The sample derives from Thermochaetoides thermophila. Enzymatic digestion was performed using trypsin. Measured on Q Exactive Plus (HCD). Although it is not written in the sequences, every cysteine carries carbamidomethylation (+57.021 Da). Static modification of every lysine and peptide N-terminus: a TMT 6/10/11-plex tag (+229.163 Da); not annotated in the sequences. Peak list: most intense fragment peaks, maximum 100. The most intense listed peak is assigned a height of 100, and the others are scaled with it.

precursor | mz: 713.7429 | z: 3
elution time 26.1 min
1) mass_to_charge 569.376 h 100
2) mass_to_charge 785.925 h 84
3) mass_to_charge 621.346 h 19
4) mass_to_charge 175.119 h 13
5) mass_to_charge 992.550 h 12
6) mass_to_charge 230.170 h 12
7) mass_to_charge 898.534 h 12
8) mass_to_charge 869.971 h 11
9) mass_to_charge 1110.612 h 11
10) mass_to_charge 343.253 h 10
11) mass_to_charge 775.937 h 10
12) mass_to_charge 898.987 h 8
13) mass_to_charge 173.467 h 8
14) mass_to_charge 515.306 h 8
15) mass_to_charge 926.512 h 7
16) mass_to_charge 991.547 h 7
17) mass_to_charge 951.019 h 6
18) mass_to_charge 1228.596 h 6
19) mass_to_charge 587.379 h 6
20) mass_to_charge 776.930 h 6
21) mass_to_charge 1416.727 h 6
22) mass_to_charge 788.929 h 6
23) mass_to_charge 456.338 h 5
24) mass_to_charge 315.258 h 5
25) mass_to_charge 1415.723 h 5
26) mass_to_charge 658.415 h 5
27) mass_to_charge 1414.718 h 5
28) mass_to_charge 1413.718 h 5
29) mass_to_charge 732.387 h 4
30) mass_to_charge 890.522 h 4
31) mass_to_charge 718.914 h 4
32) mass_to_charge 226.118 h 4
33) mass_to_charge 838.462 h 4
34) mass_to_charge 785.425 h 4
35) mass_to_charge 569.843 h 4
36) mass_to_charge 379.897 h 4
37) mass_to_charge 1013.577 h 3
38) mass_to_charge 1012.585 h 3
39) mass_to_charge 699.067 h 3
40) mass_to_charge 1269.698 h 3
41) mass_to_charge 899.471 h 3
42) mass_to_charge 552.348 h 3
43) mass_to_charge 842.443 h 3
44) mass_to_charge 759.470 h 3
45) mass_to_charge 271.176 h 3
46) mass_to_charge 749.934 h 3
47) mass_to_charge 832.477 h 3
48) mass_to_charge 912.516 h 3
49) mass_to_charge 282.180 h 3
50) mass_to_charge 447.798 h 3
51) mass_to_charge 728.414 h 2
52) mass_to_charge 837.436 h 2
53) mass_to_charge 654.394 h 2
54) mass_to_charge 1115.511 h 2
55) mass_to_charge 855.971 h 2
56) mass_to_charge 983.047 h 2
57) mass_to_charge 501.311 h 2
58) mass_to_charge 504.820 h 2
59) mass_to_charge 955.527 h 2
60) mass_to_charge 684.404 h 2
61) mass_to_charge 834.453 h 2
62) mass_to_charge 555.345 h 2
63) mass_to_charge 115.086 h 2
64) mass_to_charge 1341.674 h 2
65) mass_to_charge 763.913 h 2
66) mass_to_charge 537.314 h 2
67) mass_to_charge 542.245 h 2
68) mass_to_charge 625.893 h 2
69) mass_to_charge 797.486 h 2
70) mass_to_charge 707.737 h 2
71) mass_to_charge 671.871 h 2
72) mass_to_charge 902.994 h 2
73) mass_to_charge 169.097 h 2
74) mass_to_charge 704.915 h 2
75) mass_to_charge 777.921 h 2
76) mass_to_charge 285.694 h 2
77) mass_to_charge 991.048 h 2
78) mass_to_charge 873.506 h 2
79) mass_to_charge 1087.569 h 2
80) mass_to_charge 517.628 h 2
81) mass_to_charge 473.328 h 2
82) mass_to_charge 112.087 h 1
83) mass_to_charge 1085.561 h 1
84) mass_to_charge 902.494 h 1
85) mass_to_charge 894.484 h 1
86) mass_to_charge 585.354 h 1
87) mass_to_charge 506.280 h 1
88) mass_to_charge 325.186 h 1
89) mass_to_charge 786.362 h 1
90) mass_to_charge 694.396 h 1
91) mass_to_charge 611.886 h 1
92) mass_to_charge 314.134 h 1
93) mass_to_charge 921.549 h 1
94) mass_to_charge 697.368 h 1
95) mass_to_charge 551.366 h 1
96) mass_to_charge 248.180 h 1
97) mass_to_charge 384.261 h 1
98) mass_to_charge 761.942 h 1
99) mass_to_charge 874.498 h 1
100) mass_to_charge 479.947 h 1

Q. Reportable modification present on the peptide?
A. No.

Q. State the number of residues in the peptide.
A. The peptide is 17 residues long.

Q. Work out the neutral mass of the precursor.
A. That works out to 2138.207 Da: (m/z − 1.00728) × 3.

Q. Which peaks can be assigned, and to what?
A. Imm-R-NH3 at 112.087, PA internal at 169.097, y1 at 175.119, whole tag at 230.170, y2-NH3 at 271.176, PAL internal at 282.180, PDT internal at 314.134, a1 at 315.258, b1 at 343.253, y3-NH3 at 384.261, b2 at 456.338, b7++ at 515.306, PDTLD internal at 542.245, y5-NH3 at 552.348, y5 at 569.376, b3 at 587.379, b9++ at 621.346, b4 at 658.415, b10++ at 671.871, y6 at 684.404, precursor-H2O+++ at 707.737, b11++ at 728.414, b5 at 759.470, y14++ at 776.930, b12++ at 785.925, y7 at 797.486, b13++ at 834.453, y15++ at 842.443, b14++ at 869.971, b6 at 873.506, y8 at 898.534, y16++ at 898.987, b15++ at 926.512, b16++ at 983.047, b7-NH3 at 1012.585, y10 at 1110.612

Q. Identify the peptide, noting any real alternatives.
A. {"IIMATNRPDTLDPALLR": "99%"}

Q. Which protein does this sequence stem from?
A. 26S protease subunit RPT4 (26S protease subunit SUG2)-like protein (CTHT_0003750, G0RZQ0, Chaetomium thermophilum), residues 277 to 293.

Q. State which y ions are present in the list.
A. y1, y5, y6, y7, y8, y10, y14, y15 and y16.